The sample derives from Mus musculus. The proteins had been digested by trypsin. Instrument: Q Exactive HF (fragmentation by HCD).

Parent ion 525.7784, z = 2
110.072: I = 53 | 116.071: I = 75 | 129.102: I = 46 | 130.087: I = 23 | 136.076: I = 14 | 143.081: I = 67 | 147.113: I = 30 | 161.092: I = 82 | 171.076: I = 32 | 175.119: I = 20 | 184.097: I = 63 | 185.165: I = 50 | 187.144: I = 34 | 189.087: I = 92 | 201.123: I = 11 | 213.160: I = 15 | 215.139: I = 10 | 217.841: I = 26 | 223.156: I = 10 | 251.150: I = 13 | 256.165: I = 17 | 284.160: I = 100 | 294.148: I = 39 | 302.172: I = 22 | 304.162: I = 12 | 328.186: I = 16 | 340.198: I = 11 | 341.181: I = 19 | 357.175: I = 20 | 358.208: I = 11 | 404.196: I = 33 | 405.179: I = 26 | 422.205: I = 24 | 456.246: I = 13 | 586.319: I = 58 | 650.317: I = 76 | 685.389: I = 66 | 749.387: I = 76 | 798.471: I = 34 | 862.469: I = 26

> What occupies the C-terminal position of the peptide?
It is lysine (K).

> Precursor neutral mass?
1049.542 Da = 2 × (m/z − 1.00728).

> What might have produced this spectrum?
1. STIVK[Succinyl]QM[Oxidation]K (99%)

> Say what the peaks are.
y1+ (147.113) | y2+ (294.148) | y3+ (422.205) | y4+ (650.317) | y5+ (749.387) | y6+ (862.469) | b2+ (189.087) | b3+ (302.172) | y1-H2O+ (129.102) | y1-NH3+ (130.087) | y3-CH4SO+ (358.208) | y3-H2O+ (404.196) | y3-NH3+ (405.179) | y4-CH4SO+ (586.319) | y5-CH4SO+ (685.389) | y6-CH4SO+ (798.471) | b2-H2O+ (171.076) | b3-H2O+ (284.160) | a2+ (161.092) | internal IV-CO (185.165) | internal TI-CO (187.144) | internal IV (213.160) | internal TI (215.139) | internal VK[Succinyl] (328.186) | internal K[Succinyl]Q (357.175) | internal VK[Succinyl]Q (456.246)

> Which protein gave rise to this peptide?
Guanine nucleotide-binding protein G(i) subunit alpha-3 (Gnai3, Q9DC51), residues 47 to 54; the same sequence is also encoded elsewhere (other genes: 7).

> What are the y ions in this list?
y1, y2, y3, y4, y5 and y6.

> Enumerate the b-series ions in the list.
b2 and b3.